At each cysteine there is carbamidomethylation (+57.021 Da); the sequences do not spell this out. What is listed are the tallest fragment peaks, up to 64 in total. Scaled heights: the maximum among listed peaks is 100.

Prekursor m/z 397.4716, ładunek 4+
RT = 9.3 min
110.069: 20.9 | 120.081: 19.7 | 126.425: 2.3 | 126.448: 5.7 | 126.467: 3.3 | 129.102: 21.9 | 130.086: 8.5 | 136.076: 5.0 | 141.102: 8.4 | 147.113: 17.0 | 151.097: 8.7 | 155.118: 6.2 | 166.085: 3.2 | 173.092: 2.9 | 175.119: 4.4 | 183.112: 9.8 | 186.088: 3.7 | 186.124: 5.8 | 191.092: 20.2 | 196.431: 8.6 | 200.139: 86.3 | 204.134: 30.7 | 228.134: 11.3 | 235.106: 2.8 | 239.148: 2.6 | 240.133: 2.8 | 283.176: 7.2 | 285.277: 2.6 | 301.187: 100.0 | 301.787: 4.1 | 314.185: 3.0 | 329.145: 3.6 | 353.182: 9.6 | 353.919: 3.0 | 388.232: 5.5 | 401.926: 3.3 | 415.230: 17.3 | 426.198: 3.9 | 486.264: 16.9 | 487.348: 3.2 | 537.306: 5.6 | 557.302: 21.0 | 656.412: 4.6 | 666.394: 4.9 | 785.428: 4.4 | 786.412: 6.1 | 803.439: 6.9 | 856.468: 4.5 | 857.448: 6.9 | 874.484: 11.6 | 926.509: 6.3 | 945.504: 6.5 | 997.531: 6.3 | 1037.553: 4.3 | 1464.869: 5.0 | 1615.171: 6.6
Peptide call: NIQKGKDFVAANPGK, confident
PTMs: none
Chemical formula: C70H115N21O21
Mass error: -0.2 ppm
Bond coverage: 8 of 14
From protein: Malate dehydrogenase (SMACR_08400, A0A8S8ZBS2)
Observed mass: 1585.857 Da
Residues whose order the peaks leave open: N1-I2, Q3-D7, F8-V9
Assignments: y(1)+ = 147.11, y(2)+ = 204.13, y(3)+ = 301.19, y(3)++ = 151.10, y(4)+ = 415.23, y(5)+ = 486.26, y(6)+ = 557.30, y(8)+ = 803.44, b(2)+ = 228.13, y(1)-H2O+ = 129.10, y(1)-NH3+ = 130.09, y(2)-H2O+ = 186.12, y(3)-H2O+ = 283.18, y(8)-NH3+ = 786.41, a(2)+ = 200.14, int. AN = 186.09, immonium F = 120.08

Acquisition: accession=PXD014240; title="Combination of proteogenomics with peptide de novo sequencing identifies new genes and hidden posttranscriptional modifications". Derived from Sordaria macrospora. Recorded for this sample: strain: R19027 (wild type); genotype: wild type; genome: PRJNA391581; material: mycelium; time: 7 days; medium: BMM liquid medium; method: trypsin digestion, pH 8. Digest: trypsin.